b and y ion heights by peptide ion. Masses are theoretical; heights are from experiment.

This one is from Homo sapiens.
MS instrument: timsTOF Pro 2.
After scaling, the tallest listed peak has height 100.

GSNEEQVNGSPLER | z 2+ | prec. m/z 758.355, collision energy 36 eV
259.104 (100) <b_3>
304.162 (66) <y_2>
388.146 (49) <b_4>
514.298 (80) <y_4>
517.189 (76) <b_5>
601.330 (26) <y_5>
645.247 (53) <b_6>
658.352 (65) <y_6>
744.316 (40) <b_7>

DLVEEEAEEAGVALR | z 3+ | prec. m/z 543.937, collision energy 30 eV
229.118 (34) <b_2>
288.203 (8) <y_2>
328.187 (32) <b_3>
359.240 (57) <y_3>
457.229 (26) <b_4>
458.309 (32) <y_4>
515.330 (100) <y_5>
586.272 (26) <b_5>
586.367 (100) <y_6>
587.291 (36) <y_11++>
701.346 (48) <y_13++>
715.314 (36) <b_6>
715.410 (59) <y_7>
786.352 (39) <b_7>
844.452 (23) <y_8>
915.394 (28) <b_8>
915.489 (21) <y_9>
1044.437 (29) <b_9>
1044.532 (28) <y_10>
1173.575 (20) <y_11>

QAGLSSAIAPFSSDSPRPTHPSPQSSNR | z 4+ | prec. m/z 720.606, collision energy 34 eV
344.672 (91) <y_6++>
370.208 (24) <b_4>
436.715 (56) <y_8++>
463.226 (22) <y_4>
544.273 (69) <b_6>
591.284 (30) <y_5>
615.310 (47) <b_7>
688.337 (100) <y_6>
728.394 (64) <b_8>
774.387 (30) <y_14++>
775.369 (29) <y_7>
799.431 (49) <b_9>
831.901 (55) <y_15++>
872.422 (82) <y_8>
875.417 (43) <y_16++>
918.933 (48) <y_17++>
992.467 (98) <y_18++>
1004.498 (74) <b_20++>
1040.993 (83) <y_19++>
1043.552 (41) <b_11>
1076.512 (36) <y_20++>
1133.054 (44) <y_21++>
1255.605 (37) <y_24++>

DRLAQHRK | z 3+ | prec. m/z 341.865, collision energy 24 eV
303.214 (65) <y_2>
385.219 (73) <b_3>
440.273 (98) <y_3>
456.257 (80) <b_4>
568.331 (69) <y_4>
584.315 (98) <b_5>
877.475 (100) <b_7>

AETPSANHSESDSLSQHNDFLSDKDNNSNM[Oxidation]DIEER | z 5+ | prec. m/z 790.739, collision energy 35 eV
302.135 (81) <b_3>
304.162 (66) <y_2>
433.204 (100) <y_3>
505.216 (98) <y_8++>
546.288 (71) <y_4>
661.315 (18) <y_5>
808.351 (53) <y_6>
808.358 (66) <b_8>
922.393 (42) <y_7>
1009.425 (42) <y_8>
1086.461 (87) <y_18++>
1154.990 (77) <y_19++>
1237.511 (53) <y_10>

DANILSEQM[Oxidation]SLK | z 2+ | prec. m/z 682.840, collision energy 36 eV
260.197 (28) <y_2>
301.114 (100) <b_3>
347.229 (44) <y_3>
414.198 (39) <b_4>
494.264 (41) <y_4>
527.282 (45) <b_5>
622.323 (21) <y_5>
751.365 (33) <y_6>
838.398 (70) <y_7>
951.482 (75) <y_8>
1064.566 (24) <y_9>
1178.609 (25) <y_10>
1218.567 (21) <b_11>

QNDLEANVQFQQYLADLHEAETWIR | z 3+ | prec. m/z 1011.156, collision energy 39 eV
358.136 (87) <b_3>
471.220 (67) <b_4>
575.330 (81) <y_4>
600.262 (77) <b_5>
671.299 (31) <b_6>
884.411 (54) <b_8>
904.452 (39) <y_7>
936.966 (29) <y_15++>
1012.469 (48) <b_9>
1074.529 (100) <y_17++>
1124.063 (6) <y_18++>
1216.603 (47) <y_20++>

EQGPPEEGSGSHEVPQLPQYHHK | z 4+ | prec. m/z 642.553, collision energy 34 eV
258.108 (62) <b_2>
405.206 (59) <y_6++>
421.231 (52) <y_3>
574.304 (71) <y_9++>
584.294 (44) <y_4>
661.268 (69) <b_13++>
712.353 (34) <y_5>
767.321 (63) <b_7>
809.405 (100) <y_6>
824.342 (61) <b_8>
900.942 (40) <y_16++>
911.374 (38) <b_9>
922.489 (36) <y_7>
965.464 (48) <y_17++>
1050.548 (53) <y_8>
1078.511 (57) <y_19++>
1147.601 (74) <y_9>